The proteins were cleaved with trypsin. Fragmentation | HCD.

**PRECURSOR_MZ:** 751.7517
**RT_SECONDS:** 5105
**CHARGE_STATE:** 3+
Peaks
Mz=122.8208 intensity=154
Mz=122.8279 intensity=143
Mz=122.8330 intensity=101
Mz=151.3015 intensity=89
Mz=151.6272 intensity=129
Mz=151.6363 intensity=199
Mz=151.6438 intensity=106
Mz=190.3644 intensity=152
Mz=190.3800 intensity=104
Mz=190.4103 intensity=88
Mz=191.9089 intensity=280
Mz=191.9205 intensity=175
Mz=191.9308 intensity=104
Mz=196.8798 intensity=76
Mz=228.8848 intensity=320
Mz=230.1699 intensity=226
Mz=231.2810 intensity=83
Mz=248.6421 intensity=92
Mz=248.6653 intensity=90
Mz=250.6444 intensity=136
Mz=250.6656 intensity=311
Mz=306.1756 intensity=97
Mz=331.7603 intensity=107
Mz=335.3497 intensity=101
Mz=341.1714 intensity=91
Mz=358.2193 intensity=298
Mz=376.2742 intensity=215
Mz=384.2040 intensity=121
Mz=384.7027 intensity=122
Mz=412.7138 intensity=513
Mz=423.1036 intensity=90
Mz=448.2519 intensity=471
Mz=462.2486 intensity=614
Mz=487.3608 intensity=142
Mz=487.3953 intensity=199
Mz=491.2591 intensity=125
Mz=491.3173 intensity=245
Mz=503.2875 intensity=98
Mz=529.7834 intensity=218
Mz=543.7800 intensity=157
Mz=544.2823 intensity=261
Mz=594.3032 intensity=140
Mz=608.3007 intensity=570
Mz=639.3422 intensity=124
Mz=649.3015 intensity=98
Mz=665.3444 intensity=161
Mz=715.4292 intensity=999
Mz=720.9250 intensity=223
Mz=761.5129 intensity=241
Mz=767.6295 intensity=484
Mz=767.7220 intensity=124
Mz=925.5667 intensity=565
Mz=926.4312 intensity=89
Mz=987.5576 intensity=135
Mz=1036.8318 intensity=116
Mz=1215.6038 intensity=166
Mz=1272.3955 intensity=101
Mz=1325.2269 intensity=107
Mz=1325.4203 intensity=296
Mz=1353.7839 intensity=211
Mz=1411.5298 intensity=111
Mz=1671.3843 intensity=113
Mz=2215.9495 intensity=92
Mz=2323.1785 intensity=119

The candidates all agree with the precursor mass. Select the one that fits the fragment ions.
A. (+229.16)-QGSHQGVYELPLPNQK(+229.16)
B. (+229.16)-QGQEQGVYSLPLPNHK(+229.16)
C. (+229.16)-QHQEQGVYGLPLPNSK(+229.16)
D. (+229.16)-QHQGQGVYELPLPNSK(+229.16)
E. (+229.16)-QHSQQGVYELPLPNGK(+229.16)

(+229.16)-QGSHQGVYELPLPNQK(+229.16), candidate A. Matched b and y fragment ions: 11 for A, 1 for B, 1 for C, 1 for D and 1 for E.

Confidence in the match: high
Peak assignments: 230.1699 = whole tag; 358.2193 = y4++; 376.2742 = y1; 384.2040 = b5++; 412.7138 = b6++; 462.2486 = b7++; 543.7800 = b8++; 608.3007 = b9++; 639.3422 = b4; 715.4292 = y4; 925.5667 = y6; 1215.6038 = b9